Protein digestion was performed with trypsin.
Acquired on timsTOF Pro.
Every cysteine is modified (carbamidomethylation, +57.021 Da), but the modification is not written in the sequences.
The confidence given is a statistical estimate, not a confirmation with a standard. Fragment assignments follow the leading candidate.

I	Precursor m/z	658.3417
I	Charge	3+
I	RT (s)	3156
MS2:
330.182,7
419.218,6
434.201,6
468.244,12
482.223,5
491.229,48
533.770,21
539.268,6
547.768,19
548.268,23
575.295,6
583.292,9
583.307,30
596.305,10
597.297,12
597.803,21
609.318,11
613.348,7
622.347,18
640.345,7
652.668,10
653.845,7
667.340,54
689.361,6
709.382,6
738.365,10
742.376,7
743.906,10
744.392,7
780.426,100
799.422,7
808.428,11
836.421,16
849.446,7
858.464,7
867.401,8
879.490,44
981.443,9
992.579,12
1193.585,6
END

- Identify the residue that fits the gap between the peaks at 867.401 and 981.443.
  That is a gap of 114.042, so it matches asparagine (N) (residue mass 114.043).

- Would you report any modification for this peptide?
  Yes, specifically cyclisation to pyroglutamate on the N-terminus.

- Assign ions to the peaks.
  468.244 is y4, 596.305 is y5 +Q, 667.340 is y6 +A, 780.426 is y7 +L, 879.490 is y8 +V, 992.579 is y9 +L, 622.347 is y11++ +HN, 743.906 is y13++ +DK, 808.428 is y14++ +E, 867.401 is b7, 434.201 is b7++, 981.443 is b8 +N, 491.229 is b8++, 547.768 is b9++ +L, 1193.585 is b10 +V, 597.297 is b10++, 653.845 is b11++ +L, 689.361 is b12++ +A, 613.348 is y11-H2O++, 799.422 is y14-H2O++, 849.446 is y15-NH3++, 482.223 is b8-H2O++, 744.392 is b13-H2O++, 330.182 is a3, 652.668 is parent-NH3+++, 548.268 is b9++ 13C

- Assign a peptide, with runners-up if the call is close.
  [Gln->pyro-Glu]-QFVEDKHNLVLAQSYAK (0.99)